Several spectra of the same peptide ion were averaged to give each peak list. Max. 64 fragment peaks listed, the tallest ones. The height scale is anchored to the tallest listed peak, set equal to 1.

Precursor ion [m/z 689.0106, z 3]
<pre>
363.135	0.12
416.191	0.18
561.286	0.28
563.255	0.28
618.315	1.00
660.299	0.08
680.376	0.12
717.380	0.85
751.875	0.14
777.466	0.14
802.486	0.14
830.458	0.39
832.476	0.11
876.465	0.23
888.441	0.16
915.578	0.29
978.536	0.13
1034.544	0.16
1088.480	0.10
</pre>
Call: C[+57.0215]LAAFPDQQGFLVGSIEGR
Chance of being right: 99%
Mods: carbamidomethylation on C1; Molecular formula: C91H141N25O28S; Order not shown by the fragments: C1-A4, D7-Q9, S15-R19
Fragment ions: 416.191 = b4, 561.286 = y5, 563.255 = b5, 618.315 = y6, 660.299 = b6, 717.380 = y7, 751.875 = y14++, 830.458 = y8, 1034.544 = y10, 1088.480 = b10

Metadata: Organism: Zea mays. Fragmentation was done with CID.